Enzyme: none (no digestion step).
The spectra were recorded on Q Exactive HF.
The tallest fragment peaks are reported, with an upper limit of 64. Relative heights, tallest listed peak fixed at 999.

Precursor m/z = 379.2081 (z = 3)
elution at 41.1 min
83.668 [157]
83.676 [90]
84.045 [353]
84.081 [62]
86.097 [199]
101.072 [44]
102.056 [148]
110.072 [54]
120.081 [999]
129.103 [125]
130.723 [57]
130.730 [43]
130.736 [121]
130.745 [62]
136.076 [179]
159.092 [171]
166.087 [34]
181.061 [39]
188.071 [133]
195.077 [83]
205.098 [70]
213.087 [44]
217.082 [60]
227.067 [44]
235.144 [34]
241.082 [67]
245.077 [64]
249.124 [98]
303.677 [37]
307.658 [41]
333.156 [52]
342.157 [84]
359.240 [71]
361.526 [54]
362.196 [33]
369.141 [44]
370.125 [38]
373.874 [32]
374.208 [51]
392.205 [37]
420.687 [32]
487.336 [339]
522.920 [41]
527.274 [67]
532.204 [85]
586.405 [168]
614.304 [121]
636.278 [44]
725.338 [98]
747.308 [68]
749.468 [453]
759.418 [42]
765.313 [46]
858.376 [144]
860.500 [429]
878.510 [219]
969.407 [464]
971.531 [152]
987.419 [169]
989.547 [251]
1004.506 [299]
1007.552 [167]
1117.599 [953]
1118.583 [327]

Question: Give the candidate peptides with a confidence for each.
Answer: QEEYVKRAL
Confidence: 99%

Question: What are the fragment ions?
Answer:
359.240 → y(3) +RAL
487.336 → y(4) +K
586.405 → y(5) +V
749.468 → y(6) +Y
878.510 → y(7) +E
1007.552 → y(8) +E
1004.506 → b(8)
860.500 → y(7)-H2O
989.547 → y(8)-H2O
241.082 → b(2)-NH3
369.141 → b(3)-H2O
370.125 → b(3)-NH3
532.204 → b(4)-H2O
101.072 → a(1)
84.045 → imm E-H2O
84.081 → imm K-NH3
86.097 → imm L/I
102.056 → imm E
136.076 → imm Y

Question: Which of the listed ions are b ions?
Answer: b8.

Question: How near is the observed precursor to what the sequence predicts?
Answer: The theoretical value, m/z 379.2084, yields a relative error of -0.7 ppm.

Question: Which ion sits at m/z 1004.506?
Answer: The identity of the m/z 1004.506 peak is b(8): the first 8 residues (QEEYVKRA), charge 1+.